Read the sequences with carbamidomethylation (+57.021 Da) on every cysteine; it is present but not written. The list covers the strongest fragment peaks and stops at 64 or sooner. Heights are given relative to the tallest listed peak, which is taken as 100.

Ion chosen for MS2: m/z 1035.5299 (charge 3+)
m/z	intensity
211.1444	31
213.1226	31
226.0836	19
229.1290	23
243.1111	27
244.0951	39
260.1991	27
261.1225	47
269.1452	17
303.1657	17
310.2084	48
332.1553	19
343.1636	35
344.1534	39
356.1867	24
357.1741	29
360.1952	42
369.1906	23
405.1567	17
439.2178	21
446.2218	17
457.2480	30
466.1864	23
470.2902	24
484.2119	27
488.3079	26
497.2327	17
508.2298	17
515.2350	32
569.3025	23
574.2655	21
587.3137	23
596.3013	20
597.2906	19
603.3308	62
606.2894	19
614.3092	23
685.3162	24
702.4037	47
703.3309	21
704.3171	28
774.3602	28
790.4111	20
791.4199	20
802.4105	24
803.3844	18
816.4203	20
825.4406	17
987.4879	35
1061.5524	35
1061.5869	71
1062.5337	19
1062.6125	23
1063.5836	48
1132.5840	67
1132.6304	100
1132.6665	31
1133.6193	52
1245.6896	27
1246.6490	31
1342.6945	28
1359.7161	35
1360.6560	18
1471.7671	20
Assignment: SALNEVPIVYNQTSTQNIAPYVVDEVLK
Confidence: 90%
Modifications: none | Formula: C139H222N34O46 | Calculated monoisotopic mass: 3103.6077 Da | Precursor mass error: -12.8 ppm | Share of listed intensity explained: 34% | Backbone bonds with an ion: 8 of 27
Marked peaks:
260.1991: y2
488.3079: y4
603.3308: y5
702.4037: y6
1061.5869: y9
1132.6304: y10
1245.6896: y11
614.3092: b6
470.2902: y4-H2O
1132.5840: y20-NH3^2
497.2327: b5-H2O
596.3013: b6-H2O
597.2906: b6-NH3
343.1636: int NEV
344.1534: int NQT
357.1741: int LNE
703.3309: int PYVVDE

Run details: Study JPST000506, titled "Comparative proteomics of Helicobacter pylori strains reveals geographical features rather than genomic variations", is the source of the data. The sample: organism: Helicobacter pylori. Digestion protease: trypsin.